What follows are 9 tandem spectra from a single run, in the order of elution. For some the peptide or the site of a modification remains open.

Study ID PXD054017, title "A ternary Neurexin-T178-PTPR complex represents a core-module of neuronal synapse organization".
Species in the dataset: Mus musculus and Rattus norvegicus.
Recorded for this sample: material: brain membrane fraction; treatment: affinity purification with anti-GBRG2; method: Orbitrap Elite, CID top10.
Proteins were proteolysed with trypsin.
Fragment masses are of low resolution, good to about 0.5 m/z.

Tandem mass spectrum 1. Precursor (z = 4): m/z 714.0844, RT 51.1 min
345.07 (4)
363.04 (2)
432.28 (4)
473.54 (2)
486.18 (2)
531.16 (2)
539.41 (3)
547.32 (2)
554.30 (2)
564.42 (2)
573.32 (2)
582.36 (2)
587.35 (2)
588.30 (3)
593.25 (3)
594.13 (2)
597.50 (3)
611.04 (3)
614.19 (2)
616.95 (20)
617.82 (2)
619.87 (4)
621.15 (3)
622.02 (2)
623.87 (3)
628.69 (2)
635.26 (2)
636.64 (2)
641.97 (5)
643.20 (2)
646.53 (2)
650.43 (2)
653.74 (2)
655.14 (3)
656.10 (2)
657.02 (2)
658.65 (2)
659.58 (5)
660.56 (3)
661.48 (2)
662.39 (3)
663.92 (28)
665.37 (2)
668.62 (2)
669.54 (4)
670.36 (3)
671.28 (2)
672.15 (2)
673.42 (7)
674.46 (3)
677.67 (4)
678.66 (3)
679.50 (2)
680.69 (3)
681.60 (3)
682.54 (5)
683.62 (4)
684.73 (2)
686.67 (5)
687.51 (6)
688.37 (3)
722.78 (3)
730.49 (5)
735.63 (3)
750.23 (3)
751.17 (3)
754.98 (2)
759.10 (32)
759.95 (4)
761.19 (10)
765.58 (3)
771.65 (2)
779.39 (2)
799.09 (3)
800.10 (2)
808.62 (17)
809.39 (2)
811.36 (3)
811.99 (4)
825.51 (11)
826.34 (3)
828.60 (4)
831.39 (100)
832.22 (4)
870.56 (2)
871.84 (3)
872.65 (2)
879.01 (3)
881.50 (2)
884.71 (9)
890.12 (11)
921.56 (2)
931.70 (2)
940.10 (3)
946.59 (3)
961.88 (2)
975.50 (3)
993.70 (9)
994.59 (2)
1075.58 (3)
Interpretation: DSC[+57.0215]PLDC[+57.0215]KVYVGNLGNN[+0.9840]GNKTELER
Confidence: good, 90%
Not ruled out: DSC[+57.0215]PLDC[+57.0215]KVYVGNLGN[+0.9840]NGNKTELER (speculative, 10%)
PTMs: carbamidomethylation on C3, carbamidomethylation on C7 and deamidation on N17 | Bonds covered: 8 of 24 | Order not shown by the fragments: D1-S2, P4-L5, D6-V9, G12-L14, G15-N17, G18-R25
Peak identities for the leading candidate: {"b3": 363.04, "y11^2+": 616.95, "y14^2+": 759.10, "y20^3+": 761.19, "y15^2+": 808.62, "y22-H2O^3+ or y22-NH3^3+": 825.51, "y23^3+": 884.71, "y16^2+": 890.12, "y8": 946.59}

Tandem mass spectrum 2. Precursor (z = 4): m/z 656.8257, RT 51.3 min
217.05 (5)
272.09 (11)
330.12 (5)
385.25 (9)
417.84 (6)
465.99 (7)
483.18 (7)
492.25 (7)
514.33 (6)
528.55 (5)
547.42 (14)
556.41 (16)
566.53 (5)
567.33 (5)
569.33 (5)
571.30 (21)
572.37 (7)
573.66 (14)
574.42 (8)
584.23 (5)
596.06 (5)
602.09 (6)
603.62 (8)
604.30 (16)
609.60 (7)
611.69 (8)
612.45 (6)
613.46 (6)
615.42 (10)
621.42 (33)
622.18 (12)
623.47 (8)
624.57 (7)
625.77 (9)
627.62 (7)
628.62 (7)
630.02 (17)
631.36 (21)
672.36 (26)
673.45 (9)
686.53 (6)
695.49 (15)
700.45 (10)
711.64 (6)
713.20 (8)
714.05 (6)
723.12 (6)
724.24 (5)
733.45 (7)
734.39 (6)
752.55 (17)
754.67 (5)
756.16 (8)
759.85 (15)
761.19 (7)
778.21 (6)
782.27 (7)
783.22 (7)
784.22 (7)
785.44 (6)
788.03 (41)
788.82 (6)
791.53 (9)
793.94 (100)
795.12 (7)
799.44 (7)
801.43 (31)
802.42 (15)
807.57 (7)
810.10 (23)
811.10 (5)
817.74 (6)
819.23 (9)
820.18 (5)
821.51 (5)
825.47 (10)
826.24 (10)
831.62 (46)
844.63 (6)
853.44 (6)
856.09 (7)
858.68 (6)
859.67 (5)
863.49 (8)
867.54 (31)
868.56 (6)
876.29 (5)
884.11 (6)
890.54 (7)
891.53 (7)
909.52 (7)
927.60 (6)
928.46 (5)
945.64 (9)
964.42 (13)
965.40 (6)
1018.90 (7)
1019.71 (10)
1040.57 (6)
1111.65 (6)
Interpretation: MIDKVFGVDDNQDYNRPIINEK via the M+1 peak
Confidence: firm, 98%
PTMs: none | Bonds covered: 8 of 21 | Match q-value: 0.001 | From protein: Centrosomal protein of 170 kDa (Cep170, Q6A065) | Residues: 516-537 | Order not shown by the fragments: D3-F6, N11-Q12, D13-K22
Peak identities: {"b5-H2O": 569.33, "y15^3+": 611.69, "y10^2+": 631.36, "y11^2+ or y6-H2O": 695.49, "y12^2+": 752.55, "b7": 791.53, "y20^3+": 793.94, "y13^2+": 810.10, "y21^3+": 831.62, "y14^2+": 867.54, "b8": 890.54, "y16^2+": 945.64}

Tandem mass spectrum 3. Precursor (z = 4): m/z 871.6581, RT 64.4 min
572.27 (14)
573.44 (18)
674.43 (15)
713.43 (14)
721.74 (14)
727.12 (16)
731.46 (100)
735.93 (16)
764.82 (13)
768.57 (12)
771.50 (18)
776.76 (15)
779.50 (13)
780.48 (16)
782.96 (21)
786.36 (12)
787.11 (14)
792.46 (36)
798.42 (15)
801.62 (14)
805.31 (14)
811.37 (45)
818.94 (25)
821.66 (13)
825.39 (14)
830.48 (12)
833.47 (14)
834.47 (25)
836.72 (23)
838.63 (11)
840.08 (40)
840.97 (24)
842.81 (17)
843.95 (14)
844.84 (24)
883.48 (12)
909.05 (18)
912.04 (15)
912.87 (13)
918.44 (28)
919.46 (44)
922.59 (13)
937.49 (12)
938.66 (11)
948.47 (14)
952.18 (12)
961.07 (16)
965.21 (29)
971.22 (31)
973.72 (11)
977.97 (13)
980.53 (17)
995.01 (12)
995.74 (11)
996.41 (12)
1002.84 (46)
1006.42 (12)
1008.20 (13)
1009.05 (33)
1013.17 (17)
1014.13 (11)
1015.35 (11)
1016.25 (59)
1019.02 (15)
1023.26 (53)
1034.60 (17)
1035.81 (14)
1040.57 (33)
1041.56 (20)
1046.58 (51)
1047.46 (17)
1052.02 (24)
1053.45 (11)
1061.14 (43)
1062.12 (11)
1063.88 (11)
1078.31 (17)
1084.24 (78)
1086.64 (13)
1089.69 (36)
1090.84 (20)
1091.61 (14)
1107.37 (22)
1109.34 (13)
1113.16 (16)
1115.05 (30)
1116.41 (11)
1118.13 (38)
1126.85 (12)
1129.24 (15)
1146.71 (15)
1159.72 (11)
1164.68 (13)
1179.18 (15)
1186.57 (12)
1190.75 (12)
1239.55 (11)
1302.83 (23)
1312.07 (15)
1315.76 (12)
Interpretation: KESESC[+57.0215]DC[+57.0215]LQGFQLTHSLGGGT[+27.9949]GSGMGTLLISK
Confidence: speculative, 25%
Not ruled out: KESESC[+57.0215]DC[+57.0215]LQGFQLTHSLGGGTGS[+27.9949]GMGTLLISK (speculative, 25%); KESESC[+57.0215]DC[+57.0215]LQGFQLTHS[+27.9949]LGGGTGSGMGTLLISK (speculative, 10%); [+27.9949]-KESESC[+57.0215]DC[+57.0215]LQGFQLTHSLGGGTGSGMGTLLISK (speculative, 10%)
Peak identities for the leading candidate: {"y5": 573.44, "y6": 674.43, "y7": 731.46, "y24^3+": 792.46, "y9": 919.46, "b16^2+": 961.07, "b28^3+": 971.22, "b8": 996.41, "y10": 1006.42, "b29^3+": 1009.05, "b30^3+ or y11-NH3": 1046.58, "b18^2+": 1061.14, "b31^3+": 1084.24, "b19^2+": 1089.69, "b9": 1109.34, "b20^2+": 1118.13, "b21^2+": 1146.71, "b23^2+": 1239.55}

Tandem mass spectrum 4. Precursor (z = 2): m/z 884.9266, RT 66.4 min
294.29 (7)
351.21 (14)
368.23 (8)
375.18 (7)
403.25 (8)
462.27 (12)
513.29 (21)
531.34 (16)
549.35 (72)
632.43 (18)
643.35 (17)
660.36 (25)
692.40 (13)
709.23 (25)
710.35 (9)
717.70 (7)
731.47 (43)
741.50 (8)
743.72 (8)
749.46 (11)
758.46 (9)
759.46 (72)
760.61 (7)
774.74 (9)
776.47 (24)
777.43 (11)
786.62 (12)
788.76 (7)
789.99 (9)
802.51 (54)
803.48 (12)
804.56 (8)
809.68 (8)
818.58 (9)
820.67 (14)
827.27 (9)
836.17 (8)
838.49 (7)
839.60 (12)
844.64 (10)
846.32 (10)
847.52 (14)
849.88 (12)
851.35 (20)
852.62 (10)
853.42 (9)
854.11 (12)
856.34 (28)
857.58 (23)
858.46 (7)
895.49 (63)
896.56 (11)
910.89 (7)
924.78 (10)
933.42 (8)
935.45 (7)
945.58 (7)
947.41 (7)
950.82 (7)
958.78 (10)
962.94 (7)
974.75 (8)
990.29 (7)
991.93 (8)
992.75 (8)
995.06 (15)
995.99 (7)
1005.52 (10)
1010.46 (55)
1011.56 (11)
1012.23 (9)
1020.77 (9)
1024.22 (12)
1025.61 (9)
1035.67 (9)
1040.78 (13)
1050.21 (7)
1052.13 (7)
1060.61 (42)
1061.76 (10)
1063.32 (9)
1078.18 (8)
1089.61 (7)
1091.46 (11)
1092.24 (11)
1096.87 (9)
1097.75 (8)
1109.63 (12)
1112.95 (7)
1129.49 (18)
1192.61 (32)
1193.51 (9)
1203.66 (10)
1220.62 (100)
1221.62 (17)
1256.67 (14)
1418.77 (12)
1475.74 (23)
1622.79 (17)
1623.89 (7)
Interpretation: [+27.9949]-RSIQFVDWC[+57.0215]PTGFK
Confidence: fair, 75%
Not ruled out: RS[+27.9949]IQFVDWC[+57.0215]PTGFK (speculative, 15%)
Peak identities for the leading candidate: {"y2": 294.29, "y3": 351.21, "b3-NH3": 368.23, "b4": 513.29, "y5-H2O": 531.34, "y5": 549.35, "a5": 632.43, "b5-NH3": 643.35, "b5": 660.36, "y6": 709.23, "y6 iso1": 710.35, "a6": 731.47, "b6-H2O": 741.50, "y12^2+": 749.46, "b6": 759.46, "b6 iso1": 760.61, "y7": 895.49, "y7 iso1": 896.56, "y8": 1010.46, "y8 iso1": 1011.56, "b8": 1060.61, "b8 iso1": 1061.76, "y9": 1109.63, "a9": 1192.61, "b9-NH3": 1203.66, "b9": 1220.62, "b9 iso1": 1221.62, "y10": 1256.67, "b11": 1418.77, "b12": 1475.74, "b13": 1622.79, "b13 iso1": 1623.89}

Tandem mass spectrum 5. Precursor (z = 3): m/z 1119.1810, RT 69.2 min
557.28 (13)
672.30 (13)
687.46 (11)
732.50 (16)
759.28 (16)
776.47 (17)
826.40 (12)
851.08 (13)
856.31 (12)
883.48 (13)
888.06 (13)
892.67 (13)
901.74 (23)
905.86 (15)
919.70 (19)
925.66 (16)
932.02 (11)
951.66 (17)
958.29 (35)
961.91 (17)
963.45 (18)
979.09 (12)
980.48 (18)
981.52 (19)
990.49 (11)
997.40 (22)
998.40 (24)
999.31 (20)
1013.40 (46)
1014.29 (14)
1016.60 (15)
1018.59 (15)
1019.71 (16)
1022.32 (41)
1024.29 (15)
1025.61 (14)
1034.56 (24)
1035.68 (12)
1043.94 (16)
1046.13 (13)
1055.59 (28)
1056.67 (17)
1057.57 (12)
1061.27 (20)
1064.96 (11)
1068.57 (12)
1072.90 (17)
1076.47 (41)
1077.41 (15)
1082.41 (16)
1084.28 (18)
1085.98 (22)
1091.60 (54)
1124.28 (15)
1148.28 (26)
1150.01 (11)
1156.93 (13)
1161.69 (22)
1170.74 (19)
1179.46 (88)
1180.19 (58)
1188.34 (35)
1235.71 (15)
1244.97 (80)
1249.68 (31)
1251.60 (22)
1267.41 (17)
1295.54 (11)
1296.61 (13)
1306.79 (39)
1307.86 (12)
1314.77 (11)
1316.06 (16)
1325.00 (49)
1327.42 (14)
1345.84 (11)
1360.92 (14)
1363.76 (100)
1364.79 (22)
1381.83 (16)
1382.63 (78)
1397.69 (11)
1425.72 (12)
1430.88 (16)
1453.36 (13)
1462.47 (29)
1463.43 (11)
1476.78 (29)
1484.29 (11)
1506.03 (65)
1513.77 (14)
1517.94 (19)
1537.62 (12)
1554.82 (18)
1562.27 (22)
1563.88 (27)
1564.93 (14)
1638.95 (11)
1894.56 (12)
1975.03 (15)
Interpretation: ESESC[+57.0215]DC[+57.0215]LQGFQLTHSLGGGTGSGMGTLLIS[+27.9949]K
Confidence: tentative, 40%
Not ruled out: ESESC[+57.0215]DC[+57.0215]LQGFQLTHSLGGGTGS[+27.9949]GMGTLLISK (speculative, 25%); ESESC[+57.0215]DC[+57.0215]LQGFQLTHSLGGGTGSGMGT[+27.9949]LLISK (speculative, 20%)
Peak identities for the leading candidate: {"y18^2+": 851.08, "y19^2+": 901.74, "y20^2+": 958.29, "y10-H2O or b18-H2O^2+": 1016.60, "y21^2+": 1022.32, "b18^2+": 1025.61, "y10": 1034.56, "y10 iso1": 1035.68, "y31^3+": 1076.47, "b20^2+": 1082.41, "y11": 1091.60, "b22^2+": 1161.69, "y24^2+": 1188.34, "y25^2+": 1244.97, "y13": 1249.68, "b11-H2O": 1295.54, "y14": 1306.79, "y14 iso1": 1307.86, "y26^2+": 1325.00, "y15": 1363.76, "y15 iso1": 1364.79, "y27^2+": 1382.63, "b28-H2O^2+": 1425.72, "y28^2+": 1462.47, "y16": 1476.78, "y29^2+": 1506.03, "b13-NH3": 1537.62, "y17": 1563.88, "y17 iso1": 1564.93}

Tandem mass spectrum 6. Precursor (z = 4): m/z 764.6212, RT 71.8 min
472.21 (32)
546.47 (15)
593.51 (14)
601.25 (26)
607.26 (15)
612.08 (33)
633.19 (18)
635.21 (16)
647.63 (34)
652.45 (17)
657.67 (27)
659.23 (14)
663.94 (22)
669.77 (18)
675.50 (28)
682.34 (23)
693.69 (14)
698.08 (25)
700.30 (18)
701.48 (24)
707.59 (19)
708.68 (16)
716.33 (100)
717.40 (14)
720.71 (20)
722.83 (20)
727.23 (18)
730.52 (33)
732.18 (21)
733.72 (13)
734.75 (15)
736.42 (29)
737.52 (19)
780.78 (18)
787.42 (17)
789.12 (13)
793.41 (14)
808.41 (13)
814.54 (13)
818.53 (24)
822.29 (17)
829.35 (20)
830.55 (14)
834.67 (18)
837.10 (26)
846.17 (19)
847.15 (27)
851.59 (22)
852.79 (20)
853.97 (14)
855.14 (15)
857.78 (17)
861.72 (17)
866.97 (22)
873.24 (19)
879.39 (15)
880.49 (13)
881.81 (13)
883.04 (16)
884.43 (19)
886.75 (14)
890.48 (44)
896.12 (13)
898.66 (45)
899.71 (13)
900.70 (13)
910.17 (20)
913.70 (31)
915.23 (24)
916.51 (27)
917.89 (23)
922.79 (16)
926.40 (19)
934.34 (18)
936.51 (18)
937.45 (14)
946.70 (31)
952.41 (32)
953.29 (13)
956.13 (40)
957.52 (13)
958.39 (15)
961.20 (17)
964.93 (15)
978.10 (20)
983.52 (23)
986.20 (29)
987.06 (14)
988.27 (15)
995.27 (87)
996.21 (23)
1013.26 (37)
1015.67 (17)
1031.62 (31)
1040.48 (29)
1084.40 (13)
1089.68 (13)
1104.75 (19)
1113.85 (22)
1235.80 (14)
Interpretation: KYPNKYESVIATLC[+57.0215]EN[+0.9840]LDSLDEPEAR
Confidence: tentative, 45%
Not ruled out: KYPN[+0.9840]KYESVIATLC[+57.0215]ENLDSLDEPEAR (speculative, 35%); KYPNKYESVIATLC[+57.0215]ENLDSLDEPEAR via the M+1 peak (speculative, 10%)
Peak identities for the leading candidate: {"y4": 472.21, "y5": 601.25, "b10^2+": 612.08, "b11^2+": 647.63, "y6": 716.33, "y6 iso1": 717.40, "y7": 829.35, "b14^2+": 834.67, "y8": 916.51, "b17^2+": 1013.26, "y9": 1031.62}

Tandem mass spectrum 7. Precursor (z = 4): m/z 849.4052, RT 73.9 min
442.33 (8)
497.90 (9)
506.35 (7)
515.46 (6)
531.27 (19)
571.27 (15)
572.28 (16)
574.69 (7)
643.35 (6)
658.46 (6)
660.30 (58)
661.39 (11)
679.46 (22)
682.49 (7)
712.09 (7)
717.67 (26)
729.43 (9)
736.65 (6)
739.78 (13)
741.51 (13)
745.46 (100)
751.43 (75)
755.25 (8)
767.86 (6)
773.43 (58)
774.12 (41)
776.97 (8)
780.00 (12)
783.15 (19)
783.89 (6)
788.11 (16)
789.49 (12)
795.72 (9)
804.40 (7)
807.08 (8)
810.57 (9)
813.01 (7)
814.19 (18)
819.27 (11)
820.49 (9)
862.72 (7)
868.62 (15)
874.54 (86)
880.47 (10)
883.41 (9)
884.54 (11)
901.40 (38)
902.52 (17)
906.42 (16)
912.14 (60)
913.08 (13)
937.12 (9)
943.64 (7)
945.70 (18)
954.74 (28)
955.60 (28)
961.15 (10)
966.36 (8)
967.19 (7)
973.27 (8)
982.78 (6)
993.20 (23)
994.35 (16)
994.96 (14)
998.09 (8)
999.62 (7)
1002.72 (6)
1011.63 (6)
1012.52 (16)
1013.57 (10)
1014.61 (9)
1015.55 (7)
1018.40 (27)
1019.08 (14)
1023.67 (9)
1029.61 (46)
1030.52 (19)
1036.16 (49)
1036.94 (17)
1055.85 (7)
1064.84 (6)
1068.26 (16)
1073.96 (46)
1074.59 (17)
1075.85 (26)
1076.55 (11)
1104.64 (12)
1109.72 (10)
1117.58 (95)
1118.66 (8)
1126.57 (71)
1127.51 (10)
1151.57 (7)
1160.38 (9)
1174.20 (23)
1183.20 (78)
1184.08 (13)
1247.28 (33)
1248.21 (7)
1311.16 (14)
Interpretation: unknown

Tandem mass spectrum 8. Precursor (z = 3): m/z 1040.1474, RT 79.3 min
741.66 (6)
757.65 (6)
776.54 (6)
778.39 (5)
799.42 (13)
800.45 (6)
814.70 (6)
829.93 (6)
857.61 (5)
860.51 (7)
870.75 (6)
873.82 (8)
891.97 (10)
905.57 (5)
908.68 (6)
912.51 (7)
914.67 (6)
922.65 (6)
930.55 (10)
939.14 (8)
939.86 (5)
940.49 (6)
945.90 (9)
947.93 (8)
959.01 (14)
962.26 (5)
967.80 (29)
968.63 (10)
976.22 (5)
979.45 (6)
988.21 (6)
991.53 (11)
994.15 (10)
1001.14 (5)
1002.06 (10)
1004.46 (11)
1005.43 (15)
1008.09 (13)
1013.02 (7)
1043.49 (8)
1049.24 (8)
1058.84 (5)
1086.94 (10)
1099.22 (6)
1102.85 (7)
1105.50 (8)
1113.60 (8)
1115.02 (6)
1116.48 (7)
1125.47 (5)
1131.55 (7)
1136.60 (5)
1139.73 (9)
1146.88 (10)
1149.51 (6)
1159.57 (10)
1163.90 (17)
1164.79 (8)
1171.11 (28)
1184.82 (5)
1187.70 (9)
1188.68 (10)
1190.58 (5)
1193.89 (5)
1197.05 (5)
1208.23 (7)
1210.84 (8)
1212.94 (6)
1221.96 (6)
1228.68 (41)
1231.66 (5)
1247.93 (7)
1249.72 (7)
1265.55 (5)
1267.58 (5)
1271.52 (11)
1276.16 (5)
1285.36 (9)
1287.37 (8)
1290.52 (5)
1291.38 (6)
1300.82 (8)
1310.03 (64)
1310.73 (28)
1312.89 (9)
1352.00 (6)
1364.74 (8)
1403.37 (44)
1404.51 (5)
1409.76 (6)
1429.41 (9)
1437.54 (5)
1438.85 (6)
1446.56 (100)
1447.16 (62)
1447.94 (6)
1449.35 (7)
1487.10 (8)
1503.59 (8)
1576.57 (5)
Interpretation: LISWYDN[+0.9840]EYGYSNRVVDLMAYMASKE
Confidence: tentative, 60%
Not ruled out: LISWYDNEYGYSN[+0.9840]RVVDLMAYMASKE (speculative, 30%)
Peak identities for the leading candidate: {"b6": 778.39, "y7": 799.42, "y7 iso1": 800.45, "y8": 930.55, "y17^2+": 967.80, "b8-H2O": 1004.46, "b8-NH3": 1005.43, "y9": 1043.49, "y20^2+": 1171.11, "y21^2+": 1228.68, "y22^2+": 1310.03, "y23^2+": 1403.37, "y24^2+": 1446.56, "y25^2+": 1503.59}

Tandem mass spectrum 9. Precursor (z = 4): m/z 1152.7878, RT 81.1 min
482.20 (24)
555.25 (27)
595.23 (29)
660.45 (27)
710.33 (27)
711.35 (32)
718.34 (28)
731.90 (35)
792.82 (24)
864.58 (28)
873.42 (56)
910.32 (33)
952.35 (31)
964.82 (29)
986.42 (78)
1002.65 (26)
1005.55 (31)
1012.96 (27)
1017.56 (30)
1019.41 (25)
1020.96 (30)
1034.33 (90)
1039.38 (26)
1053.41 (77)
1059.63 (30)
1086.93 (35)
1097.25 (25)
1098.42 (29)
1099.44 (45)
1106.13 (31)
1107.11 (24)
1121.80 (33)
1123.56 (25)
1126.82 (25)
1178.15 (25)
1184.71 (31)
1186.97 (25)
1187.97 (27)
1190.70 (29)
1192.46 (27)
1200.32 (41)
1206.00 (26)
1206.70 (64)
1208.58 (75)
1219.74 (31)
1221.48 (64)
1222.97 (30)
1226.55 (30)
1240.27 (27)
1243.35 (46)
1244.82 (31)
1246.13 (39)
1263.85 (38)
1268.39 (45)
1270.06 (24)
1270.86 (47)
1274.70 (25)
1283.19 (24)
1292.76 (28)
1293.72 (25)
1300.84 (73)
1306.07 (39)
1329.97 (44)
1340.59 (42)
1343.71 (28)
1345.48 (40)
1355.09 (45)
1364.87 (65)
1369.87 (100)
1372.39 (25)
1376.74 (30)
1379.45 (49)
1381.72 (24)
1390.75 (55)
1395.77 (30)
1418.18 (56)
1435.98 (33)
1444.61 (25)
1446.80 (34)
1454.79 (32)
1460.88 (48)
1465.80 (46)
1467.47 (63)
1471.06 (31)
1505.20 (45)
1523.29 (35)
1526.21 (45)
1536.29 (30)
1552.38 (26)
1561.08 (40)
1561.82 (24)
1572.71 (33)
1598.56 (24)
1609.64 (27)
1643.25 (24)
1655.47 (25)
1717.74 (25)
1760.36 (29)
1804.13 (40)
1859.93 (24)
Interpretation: VSDTVVEPYNATLSIHQLVENTDETYC[+57.0215]IDNEALYDIC[+57.0215]FR via the M+1 peak
Confidence: good, 85%
PTMs: carbamidomethylation on C27 and carbamidomethylation on C37 | Bonds covered: 10 of 38 | From protein: Tubulin beta-3 chain (Tubb3, Q9ERD7) | Residues: 175-213 | Order not shown by the fragments: V1-L13, S14-V19, E20-T22, E24-D29, N30-A32, C37-R39
Peak identities: {"y3": 482.20, "y4": 595.23, "y5": 710.33, "y6": 873.42, "y7": 986.42, "b19^2+": 1034.33, "b22^2+": 1206.00, "b23^2+": 1263.85, "y20^2+": 1270.86, "y10": 1300.84, "a15": 1561.82, "y26^2+": 1609.64}